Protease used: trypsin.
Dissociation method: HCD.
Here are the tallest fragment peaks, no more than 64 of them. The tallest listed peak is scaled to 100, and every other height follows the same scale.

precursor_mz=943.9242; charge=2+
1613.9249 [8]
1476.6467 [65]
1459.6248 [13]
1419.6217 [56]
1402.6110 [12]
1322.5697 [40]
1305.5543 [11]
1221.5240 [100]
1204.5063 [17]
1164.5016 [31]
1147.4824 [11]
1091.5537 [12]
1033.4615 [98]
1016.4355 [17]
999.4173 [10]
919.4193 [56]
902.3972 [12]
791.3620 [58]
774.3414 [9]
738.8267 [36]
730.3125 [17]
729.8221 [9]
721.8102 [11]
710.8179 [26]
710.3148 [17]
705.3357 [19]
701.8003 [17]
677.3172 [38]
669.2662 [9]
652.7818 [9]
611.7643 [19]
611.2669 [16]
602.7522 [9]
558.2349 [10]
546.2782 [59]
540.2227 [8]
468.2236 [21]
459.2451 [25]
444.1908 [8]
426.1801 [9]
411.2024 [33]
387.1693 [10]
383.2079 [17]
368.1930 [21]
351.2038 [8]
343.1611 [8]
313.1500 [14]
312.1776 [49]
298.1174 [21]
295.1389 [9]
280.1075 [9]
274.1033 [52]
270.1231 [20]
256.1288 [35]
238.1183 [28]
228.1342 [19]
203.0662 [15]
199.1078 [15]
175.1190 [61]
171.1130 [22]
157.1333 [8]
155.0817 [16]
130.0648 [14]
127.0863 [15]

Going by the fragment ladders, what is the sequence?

The precursor m/z of 943.9242 at charge 2+ translates to a neutral mass of 1885.834 Da.

y fragments, read from the C-terminus, starting with one water and one proton (19.018):
y1 175.1190: +156.1012 = R
y2 312.1776: +137.0586 = H
y3 459.2451: +147.0675 = F
y4 546.2782: +87.0331 = S
y5 677.3172: +131.0390 = M
y6 791.3620: +114.0448 = N
y7 919.4193: +128.0573 = Q
y8 1033.4615: +114.0422 = N
y9 1164.5016: +131.0401 = M
y10 1221.5240: +57.0224 = G
y11 1322.5697: +101.0457 = T
y12 1419.6217: +97.0520 = P
y13 1476.6467: +57.0250 = G
End of the y ladder to MH+: 410.19 = a gap, left open

b ladder, read from the N-terminal end, beginning with a proton (1.007):
b 298.1174: +297.1101 = a gap, left open
b 411.2024: +113.0850 = L/I
b 468.2236: +57.0212 = G

Sequence with mass gaps: <gap 297.1101>LGPTGMNQNMSFHR. Leu and Ile weigh the same, so both are written L.

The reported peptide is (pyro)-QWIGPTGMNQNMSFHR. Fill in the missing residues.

The gap of 297.1101 is (pyro)-QW, calculated 297.111.
The peptide's calculated mass is 1885.835 Da.

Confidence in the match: 99%
Fragment annotation:
internal GP-CO: 127.09
internal GP: 155.08
internal IG: 171.11
y1: 175.12
internal PT: 199.11
internal GPT-H2O: 238.12
internal GPT: 256.13
a2: 270.12
b2-H2O: 280.11
b2: 298.12
y2: 312.18
internal GPTG: 313.15
a3: 383.21
internal PTGM: 387.17
b3: 411.20
y3: 459.25
b4: 468.22
y4: 546.28
y10-NH3^2: 602.75
y10^2: 611.27
y10^2 13C: 611.76
y11-H2O^2: 652.78
y5: 677.32
y12-NH3^2: 701.80
b7-H2O: 705.34
y12^2: 710.31
y12^2 13C: 710.82
y13-H2O^2: 729.82
y13-NH3^2: 730.31
y13^2: 738.83
y6-NH3: 774.34
y6: 791.36
y7-NH3: 902.40
y7: 919.42
y8-NH3: 1016.44
y8: 1033.46
y9-NH3: 1147.48
y9: 1164.50
y10-NH3: 1204.51
y10: 1221.52
y11-NH3: 1305.55
y11: 1322.57
y12: 1419.62
y13-NH3: 1459.62
y13: 1476.65